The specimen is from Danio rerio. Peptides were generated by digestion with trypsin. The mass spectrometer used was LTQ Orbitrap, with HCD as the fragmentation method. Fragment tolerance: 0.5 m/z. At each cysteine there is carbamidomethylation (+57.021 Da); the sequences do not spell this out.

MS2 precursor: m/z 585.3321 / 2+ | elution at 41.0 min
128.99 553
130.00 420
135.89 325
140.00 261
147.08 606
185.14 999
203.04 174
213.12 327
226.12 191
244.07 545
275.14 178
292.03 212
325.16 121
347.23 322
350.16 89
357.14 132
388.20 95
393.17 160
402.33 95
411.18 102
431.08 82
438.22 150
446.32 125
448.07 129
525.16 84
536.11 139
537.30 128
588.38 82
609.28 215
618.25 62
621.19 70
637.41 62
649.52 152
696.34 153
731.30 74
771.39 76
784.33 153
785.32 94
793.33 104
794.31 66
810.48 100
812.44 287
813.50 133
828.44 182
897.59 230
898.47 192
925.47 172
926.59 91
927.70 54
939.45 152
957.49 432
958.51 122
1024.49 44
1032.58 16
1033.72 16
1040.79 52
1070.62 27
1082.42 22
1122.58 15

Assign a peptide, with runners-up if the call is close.
VIEGSFVYKK
ID confidence: very high

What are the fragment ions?
y1-H2O (128.99), imm Y (135.89), y1 (147.08), a2 (185.14), b2 (213.12), y2 (275.14), b3-NH3 (325.16), y3 (438.22), y4 (537.30), y6 (771.39), y7 (828.44), y8-H2O (939.45), y8 (957.49), y8+i (958.51), y9 (1070.62)

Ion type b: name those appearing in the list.
b2.

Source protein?
Rab GDP dissociation inhibitor (gdi2, Q7ZVL9), residues 104 to 113.

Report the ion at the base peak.
m/z 185.14, ion a2, the first 2 residues (VI), charge 1+, minus CO.

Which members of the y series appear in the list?
y1, y2, y3, y4, y6, y7, y8 and y9.